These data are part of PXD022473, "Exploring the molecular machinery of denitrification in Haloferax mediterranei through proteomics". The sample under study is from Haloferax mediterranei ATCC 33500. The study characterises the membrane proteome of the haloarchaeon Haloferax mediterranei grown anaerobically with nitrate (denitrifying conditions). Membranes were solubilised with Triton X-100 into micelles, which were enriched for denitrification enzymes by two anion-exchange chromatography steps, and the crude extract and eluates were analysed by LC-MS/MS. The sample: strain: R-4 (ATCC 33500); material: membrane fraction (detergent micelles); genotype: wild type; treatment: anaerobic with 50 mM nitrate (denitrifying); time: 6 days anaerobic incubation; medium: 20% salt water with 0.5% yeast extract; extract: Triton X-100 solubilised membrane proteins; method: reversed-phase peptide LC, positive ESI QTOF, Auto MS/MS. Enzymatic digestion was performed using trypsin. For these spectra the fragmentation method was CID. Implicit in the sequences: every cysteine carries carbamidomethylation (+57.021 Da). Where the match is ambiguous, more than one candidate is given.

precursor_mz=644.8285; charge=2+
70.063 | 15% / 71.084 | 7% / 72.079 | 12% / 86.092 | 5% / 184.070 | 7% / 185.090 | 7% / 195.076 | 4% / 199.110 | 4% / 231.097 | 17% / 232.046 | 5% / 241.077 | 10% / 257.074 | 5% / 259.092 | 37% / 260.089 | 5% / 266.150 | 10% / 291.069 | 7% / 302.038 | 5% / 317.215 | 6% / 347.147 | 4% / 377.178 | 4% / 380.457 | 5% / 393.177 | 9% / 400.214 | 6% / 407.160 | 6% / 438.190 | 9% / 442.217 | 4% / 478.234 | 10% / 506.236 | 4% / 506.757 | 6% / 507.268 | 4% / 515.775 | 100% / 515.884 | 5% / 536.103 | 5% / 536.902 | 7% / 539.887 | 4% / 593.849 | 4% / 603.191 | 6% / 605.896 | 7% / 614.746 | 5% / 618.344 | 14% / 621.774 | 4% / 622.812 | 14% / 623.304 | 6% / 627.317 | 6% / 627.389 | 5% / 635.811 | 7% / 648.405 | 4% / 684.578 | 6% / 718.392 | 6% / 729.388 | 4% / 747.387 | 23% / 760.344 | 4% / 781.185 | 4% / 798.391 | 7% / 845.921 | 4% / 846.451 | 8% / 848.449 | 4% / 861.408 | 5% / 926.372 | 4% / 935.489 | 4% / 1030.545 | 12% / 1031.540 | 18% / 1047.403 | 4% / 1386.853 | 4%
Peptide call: EEPSVETEAAVK (confidence 90%)
PTMs: none
Formula: C54H89N13O23
Explained intensity: 47%
Bonds covered: 5 of 11
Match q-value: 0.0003
Source protein: Helix-hairpin-helix domain-containing protein (HFX_0671, I3R2D4)
Taxon: Haloferax mediterranei
Residues whose order the peaks leave open: P3-S4, T7-A9, A10-K12
Interpreted peaks: y3+ (317.215), y6+ (618.344), y7+ (747.387), y8+ (846.451), y10+ (1030.545), y10++ (515.775), b2+ (259.092), y7-H2O+ (729.388), y10-NH3++ (507.268), a2+ (231.097), precursor-H2O++ (635.811), int(PS) (185.090), Imm-P (70.063), Imm-V (72.079)